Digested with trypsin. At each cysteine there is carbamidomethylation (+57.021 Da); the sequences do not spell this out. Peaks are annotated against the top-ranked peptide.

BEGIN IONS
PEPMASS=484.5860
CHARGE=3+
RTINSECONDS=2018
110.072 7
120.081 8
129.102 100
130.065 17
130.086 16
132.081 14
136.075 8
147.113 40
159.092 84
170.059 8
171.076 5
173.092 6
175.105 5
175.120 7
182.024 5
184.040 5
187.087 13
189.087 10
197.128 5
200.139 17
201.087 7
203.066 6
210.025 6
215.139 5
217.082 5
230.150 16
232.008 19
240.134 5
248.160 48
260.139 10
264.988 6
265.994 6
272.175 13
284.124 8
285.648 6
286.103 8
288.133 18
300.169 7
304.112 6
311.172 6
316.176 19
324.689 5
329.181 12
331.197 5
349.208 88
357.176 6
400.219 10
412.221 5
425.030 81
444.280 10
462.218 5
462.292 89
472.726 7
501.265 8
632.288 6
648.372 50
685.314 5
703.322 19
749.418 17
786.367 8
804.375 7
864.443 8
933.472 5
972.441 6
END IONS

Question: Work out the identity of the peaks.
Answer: 147.113 [y1], 248.160 [y2], 349.208 [y3], 175.105 [y3^2+], 462.292 [y4], 648.372 [y5], 324.689 [y5^2+], 749.418 [y6], 864.443 [y7], 200.139 [b2], 329.181 [b3], 400.219 [b4], 501.265 [b5], 703.322 [b7], 804.375 [b8], 129.102 [y1-H2O], 130.086 [y1-NH3], 230.150 [y2-H2O], 331.197 [y3-H2O], 444.280 [y4-H2O], 316.176 [y5-NH3^2+], 933.472 [y8-H2O], 311.172 [b3-H2O], 285.648 [b6-H2O^2+], 685.314 [b7-H2O], 786.367 [b8-H2O], 972.441 [b9-H2O], 171.076 [TS-H2O internal], 173.092 [AT internal], 189.087 [TS internal], 197.128 [IT-H2O internal], 201.087 [EA internal], 203.066 [SD internal], 215.139 [IT internal], 217.082 [DT internal], 260.139 [TW-CO internal], 272.175 [WI-CO internal], 286.103 [TSD-H2O internal], 288.133 [TW internal], 300.169 [WI internal], 304.112 [TSD internal], 159.092 [imm(W)]

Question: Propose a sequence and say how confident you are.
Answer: AKEATSDTWITTK
Chance of being right: 99%

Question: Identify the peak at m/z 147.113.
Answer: The peak at m/z 147.113 belongs to y1, i.e. the last residue (K), charge 1+.